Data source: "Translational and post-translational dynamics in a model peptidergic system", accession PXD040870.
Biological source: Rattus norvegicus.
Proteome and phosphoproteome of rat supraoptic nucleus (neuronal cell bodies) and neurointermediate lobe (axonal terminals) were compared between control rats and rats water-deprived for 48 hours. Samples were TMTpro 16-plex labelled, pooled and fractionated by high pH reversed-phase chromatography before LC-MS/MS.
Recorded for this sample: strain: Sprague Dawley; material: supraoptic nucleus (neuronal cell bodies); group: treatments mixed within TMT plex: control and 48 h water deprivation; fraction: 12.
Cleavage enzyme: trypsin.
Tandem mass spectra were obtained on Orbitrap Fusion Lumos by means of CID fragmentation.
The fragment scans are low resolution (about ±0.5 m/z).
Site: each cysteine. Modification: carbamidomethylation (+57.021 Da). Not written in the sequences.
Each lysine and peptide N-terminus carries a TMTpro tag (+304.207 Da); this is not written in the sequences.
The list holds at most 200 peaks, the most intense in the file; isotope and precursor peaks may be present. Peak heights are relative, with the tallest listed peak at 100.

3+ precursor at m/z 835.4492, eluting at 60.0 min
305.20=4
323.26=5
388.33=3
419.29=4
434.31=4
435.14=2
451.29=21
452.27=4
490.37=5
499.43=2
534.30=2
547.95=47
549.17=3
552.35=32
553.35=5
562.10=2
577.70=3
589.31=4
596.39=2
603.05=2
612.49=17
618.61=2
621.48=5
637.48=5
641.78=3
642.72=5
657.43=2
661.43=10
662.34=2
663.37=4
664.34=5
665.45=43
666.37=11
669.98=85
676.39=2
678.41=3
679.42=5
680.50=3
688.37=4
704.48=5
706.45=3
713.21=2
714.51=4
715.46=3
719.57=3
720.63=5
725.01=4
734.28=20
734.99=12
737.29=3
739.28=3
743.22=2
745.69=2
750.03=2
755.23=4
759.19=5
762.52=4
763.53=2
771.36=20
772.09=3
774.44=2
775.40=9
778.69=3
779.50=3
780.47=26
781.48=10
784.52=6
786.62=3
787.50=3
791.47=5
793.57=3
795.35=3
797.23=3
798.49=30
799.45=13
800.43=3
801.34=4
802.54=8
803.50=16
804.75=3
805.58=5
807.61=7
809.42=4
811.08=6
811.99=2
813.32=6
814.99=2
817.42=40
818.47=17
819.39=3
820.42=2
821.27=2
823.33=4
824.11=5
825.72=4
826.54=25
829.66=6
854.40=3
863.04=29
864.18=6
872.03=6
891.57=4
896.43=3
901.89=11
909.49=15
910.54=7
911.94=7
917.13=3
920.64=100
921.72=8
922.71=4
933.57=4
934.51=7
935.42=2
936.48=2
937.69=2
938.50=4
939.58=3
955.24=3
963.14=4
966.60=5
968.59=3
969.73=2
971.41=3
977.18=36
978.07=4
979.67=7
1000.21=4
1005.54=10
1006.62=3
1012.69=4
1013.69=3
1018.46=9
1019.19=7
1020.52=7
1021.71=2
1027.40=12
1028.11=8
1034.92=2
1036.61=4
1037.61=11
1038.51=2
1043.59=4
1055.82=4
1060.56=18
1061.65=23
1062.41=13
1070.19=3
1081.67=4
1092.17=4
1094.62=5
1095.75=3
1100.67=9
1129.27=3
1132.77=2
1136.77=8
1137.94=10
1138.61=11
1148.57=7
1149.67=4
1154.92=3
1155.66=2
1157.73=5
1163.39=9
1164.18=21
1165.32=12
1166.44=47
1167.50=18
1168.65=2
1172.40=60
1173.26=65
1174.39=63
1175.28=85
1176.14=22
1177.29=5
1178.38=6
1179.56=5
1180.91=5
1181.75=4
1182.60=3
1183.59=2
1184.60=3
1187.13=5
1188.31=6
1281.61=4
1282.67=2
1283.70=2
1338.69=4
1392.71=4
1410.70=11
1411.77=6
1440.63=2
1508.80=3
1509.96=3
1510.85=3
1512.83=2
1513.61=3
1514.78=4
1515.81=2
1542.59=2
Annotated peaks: 920.64 b10++, 669.98 b6++, 1166.44 y7, 547.95 b4++, 665.45 y3, 977.18 b11++, 552.35 y2, 798.49 b8++, 863.04 b9++, 780.47 y4, 451.29 y1, 734.28 b7++, 1167.50 y7 iso1, 612.49 b5++, 909.49 y5, 1027.40 b12++, 1037.61 y6, 666.37 y3 iso1, 1410.70 y9, 781.48 y4 iso1, 1018.46 b12-H2O++, 910.54 y5 iso1, 1411.77 y9 iso1, 553.35 y2 iso1, 1094.62 b4, 452.27 y1 iso1, 1281.61 y8, 419.29 b1, 1338.69 b6, 1095.75 b4 iso1, 1282.67 y8 iso1, 1038.51 y6 iso1
Assignment: NQKDEDEQEDLTK - 99%
Modifications: only the fixed ones | Chemical formula: C87[13C]21H177N21[15N]6O39 | Monoisotopic mass: 2503.3224 Da | Intensity explained: 37% | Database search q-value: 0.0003 | Observed mass: 2503.326 Da | Order taken from the database: Q2-D4